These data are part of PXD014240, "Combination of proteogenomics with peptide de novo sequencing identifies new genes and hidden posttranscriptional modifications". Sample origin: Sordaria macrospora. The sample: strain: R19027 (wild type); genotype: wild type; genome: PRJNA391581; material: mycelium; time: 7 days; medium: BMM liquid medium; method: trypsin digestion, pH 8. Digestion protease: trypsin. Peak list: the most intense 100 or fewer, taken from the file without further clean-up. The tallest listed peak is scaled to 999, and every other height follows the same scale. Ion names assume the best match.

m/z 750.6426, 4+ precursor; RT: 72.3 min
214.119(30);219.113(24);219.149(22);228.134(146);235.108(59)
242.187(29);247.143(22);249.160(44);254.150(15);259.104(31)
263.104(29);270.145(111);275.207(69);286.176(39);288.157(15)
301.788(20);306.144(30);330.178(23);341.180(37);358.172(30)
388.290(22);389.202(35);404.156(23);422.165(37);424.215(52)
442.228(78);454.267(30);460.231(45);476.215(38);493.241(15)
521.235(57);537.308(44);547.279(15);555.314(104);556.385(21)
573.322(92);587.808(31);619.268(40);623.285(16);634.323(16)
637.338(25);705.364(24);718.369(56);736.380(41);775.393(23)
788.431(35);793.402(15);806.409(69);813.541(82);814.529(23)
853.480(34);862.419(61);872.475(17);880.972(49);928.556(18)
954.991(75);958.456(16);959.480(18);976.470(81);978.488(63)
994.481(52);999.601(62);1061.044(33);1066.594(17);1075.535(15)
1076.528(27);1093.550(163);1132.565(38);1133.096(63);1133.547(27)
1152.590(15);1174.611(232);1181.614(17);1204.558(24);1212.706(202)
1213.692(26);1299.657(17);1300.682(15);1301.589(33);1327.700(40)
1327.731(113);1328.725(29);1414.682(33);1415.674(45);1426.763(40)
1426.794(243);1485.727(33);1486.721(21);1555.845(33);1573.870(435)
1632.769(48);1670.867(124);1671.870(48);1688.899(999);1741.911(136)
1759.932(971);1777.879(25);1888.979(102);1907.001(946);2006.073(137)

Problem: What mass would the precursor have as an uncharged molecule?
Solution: In daltons, 2998.541, from (m/z − 1.00728) × 4.

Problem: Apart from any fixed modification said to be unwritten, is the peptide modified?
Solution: Yes, it is modified: deamidation on N14.

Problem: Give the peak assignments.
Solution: 275.207 y_2, 388.290 y_3, 556.385 y_5, 813.541 y_7, 928.556 y_8, 999.601 y_9, 1212.706 y_11, 1327.731 y_12, 1426.794 y_13, 1573.870 y_14, 1688.899 y_15, 1759.932 y_16, 1907.001 y_17, 2006.073 y_18, 288.157 b_3, 389.202 b_4, 573.322 b_6, 736.380 b_7, 793.402 b_8, 994.481 b_10, 1093.550 b_11, 1555.845 y_14-H2O, 1670.867 y_15-H2O, 1741.911 y_16-H2O, 1888.979 y_17-H2O, 270.145 b_3-H2O, 442.228 b_5-H2O, 555.314 b_6-H2O, 718.369 b_7-H2O, 775.393 b_8-H2O, 862.419 b_9-H2O, 976.470 b_10-H2O, 1075.535 b_11-H2O, 1076.528 b_11-NH3, 214.119 int(NV), 219.113 int(FA), 219.149 int(VF-CO), 235.108 int(N[+0.9840]F-CO), 242.187 int(LK), 247.143 int(VF), 259.104 int(GSN), 263.104 int(N[+0.9840]F), 286.176 int(TAL), 358.172 int(GSNV), 422.165 int(YGSN), 476.215 int(FVDN), 1328.725 y_12 isotope, 1671.870 y_15-H2O isotope

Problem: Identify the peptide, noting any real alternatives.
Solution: TSVTALYGSNVFAN[+0.9840]FVDNVADRTPALKK [very likely]

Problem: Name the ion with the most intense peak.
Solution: The ion y_15 accounts for m/z 1688.899: the last 15 residues (NFVDNVADRTPALKK), charge 1+.